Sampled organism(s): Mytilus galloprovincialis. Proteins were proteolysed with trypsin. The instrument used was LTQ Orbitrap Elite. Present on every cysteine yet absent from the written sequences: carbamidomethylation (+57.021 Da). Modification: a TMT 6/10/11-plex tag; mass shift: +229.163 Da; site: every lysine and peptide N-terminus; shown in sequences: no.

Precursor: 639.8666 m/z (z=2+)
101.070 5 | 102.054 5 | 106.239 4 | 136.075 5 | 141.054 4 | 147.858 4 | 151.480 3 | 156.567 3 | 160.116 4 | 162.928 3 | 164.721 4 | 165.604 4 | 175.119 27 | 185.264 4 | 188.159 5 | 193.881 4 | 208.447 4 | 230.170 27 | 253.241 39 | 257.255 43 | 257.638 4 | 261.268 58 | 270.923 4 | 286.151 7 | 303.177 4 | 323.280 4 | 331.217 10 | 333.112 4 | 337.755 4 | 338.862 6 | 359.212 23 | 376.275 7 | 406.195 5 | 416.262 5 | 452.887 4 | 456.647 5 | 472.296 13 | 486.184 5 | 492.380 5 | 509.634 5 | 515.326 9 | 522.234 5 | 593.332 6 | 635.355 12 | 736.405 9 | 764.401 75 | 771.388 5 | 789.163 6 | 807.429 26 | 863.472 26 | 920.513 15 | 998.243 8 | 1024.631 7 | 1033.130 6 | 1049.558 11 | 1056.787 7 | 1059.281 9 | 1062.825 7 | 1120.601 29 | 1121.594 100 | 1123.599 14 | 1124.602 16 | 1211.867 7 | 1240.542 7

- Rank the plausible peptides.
  1. EIYEVLQR 99%

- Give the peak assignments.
  immonium Q: 101.070
immonium E: 102.054
immonium Y: 136.075
y1: 175.119
tag ion: 230.170
y2-NH3: 286.151
y2: 303.177
a1: 331.217
b1: 359.212
int IYE: 406.195
y3: 416.262
b2: 472.296
y4: 515.326
b3: 635.355
a4: 736.405
b4: 764.401
y6: 807.429
b5: 863.472
y7: 920.513

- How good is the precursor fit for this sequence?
  Error in ppm: +0.3 (calculated m/z 639.8664).